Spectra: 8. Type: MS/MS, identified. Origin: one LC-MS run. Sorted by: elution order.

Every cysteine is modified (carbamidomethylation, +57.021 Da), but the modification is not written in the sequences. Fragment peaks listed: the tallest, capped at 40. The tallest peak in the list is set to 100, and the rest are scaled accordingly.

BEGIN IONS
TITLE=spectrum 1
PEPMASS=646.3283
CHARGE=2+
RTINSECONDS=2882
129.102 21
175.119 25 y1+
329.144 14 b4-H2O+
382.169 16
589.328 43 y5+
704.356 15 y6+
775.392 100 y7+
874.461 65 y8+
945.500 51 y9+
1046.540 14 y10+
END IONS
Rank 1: SGTTAVADVVTDR
Confidence in the match: secure

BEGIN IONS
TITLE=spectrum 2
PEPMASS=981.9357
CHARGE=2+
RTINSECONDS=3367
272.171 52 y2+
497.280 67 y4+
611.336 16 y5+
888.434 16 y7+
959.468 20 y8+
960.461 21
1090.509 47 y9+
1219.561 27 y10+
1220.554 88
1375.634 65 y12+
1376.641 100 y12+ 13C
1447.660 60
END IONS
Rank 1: GDSGEAAGVEMANYNPQPR
Confidence in the match: probable

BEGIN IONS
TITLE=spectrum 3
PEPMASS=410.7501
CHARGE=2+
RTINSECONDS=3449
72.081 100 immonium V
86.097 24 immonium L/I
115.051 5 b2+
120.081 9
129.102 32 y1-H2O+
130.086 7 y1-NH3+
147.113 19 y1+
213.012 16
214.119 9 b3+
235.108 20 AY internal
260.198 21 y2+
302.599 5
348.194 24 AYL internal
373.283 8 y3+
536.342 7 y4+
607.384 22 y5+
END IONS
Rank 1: GGVAYLLK
Confidence in the match: secure

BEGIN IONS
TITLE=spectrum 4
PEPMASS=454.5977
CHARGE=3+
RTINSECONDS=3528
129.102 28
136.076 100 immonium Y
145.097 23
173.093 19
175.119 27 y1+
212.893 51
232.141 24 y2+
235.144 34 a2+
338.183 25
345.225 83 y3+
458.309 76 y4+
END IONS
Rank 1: YVEKDGVLLIGR
Confidence in the match: probable

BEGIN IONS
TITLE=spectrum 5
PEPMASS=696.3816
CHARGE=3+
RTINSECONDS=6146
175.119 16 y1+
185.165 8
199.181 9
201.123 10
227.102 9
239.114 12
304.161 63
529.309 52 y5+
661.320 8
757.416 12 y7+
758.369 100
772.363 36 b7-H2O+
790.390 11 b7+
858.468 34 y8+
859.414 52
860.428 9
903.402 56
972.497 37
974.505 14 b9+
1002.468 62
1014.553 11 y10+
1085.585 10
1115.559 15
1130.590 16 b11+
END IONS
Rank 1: RGFNIDSLAVGVTEVPGISR
Confidence in the match: probable
Apparently also in the isolation window: THQYELMVILTPEIDER, 3+, precursor 696.35. Ions: 239.114 is b2+; 304.161 is y2+; 758.369 is y6+; 859.414 is y7+; 903.402 is b7+; 972.497 is y8+; 1002.468 is b8+; 1085.585 is y9+; 1115.559 is b9+

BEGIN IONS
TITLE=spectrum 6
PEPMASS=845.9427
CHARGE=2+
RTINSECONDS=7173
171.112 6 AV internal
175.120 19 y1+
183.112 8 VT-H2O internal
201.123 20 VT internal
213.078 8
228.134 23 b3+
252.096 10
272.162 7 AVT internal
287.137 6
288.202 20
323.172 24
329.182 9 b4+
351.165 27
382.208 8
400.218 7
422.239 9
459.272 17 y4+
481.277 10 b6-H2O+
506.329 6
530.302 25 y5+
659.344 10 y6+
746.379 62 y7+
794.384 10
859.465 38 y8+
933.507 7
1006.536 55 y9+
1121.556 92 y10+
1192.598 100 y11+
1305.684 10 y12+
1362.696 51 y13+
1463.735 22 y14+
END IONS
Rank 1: GAVTGLADFLSEAGLNR
Confidence in the match: secure

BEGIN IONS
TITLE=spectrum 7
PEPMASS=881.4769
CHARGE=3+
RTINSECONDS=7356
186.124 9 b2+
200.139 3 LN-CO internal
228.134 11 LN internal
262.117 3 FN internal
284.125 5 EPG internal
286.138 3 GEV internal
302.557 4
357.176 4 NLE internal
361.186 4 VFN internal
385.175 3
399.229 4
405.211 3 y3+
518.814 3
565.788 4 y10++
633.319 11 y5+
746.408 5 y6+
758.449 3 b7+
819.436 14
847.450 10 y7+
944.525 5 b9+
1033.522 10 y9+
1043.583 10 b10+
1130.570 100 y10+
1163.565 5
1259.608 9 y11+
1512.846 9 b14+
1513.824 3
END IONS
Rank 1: GKVFNVIGEVLNLEPGETIEVTER
Confidence in the match: probable

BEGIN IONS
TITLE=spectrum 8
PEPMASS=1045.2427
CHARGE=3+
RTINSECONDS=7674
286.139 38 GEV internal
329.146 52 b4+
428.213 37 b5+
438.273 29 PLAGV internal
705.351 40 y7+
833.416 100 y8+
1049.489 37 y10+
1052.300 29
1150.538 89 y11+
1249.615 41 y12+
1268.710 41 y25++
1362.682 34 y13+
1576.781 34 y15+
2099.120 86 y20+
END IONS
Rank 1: AAGEVLGPLAGVPLAIKDVLVTTDQPTTSGSR
Confidence in the match: probable

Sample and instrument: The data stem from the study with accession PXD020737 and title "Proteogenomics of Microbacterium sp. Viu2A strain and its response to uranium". Source species: Microbacterium sp. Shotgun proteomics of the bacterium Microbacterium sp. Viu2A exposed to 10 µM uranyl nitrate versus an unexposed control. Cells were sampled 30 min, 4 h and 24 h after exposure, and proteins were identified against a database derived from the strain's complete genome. The sample: strain: Viu2A. Cleavage enzyme: trypsin. What were the spectra measured on? Q Exactive HF.